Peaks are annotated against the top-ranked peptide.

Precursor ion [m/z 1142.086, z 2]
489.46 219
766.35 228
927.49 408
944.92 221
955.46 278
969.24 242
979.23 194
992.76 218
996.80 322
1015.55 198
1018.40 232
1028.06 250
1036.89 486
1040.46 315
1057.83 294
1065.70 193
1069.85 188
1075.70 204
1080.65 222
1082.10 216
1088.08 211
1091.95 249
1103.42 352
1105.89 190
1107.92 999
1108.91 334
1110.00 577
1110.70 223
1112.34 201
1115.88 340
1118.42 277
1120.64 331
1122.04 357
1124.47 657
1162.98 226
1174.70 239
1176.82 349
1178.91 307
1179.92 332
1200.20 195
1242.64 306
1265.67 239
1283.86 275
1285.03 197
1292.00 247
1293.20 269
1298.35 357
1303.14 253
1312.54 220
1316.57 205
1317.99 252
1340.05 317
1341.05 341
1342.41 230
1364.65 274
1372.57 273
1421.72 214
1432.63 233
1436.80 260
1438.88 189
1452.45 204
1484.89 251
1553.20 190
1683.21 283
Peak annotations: 944.92 = y9, 1107.92 = y10 +Y, 1178.91 = y11 +A, 1292.00 = y12 +L, 1438.88 = y13 +M[+15.9949], 1553.20 = y14 +N, 992.76 = b8, 1105.89 = b9 +L, 1176.82 = b10 +A, 1340.05 = b11 +Y, 1436.80 = b12-NH3, 489.46 = b4 or y5, 1108.91 = y10 13C
Likeliest peptide: LVM[+15.9949]ELENM[+15.9949]LAYNDLLSALAK
Est. probability: 0.90
Other candidates: n/a
Mods: oxidation on M3 and oxidation on M8
Calculated mass: 2282.1538 Da
Backbone bonds with an ion: 6 of 19
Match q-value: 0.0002

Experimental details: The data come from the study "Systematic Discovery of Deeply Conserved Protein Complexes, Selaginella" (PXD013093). The biological source of the sample is Selaginella moellendorffii. Experimental condition: run type: fraction series; material: green tissue; extract: native protein extract, size exclusion chromatography; fraction: SEC fraction 12. The protein sample was treated with trypsin for digestion. Acquisition was done on Orbitrap Fusion Lumos. Low-resolution MS/MS; allow 0.5 m/z on fragment masses.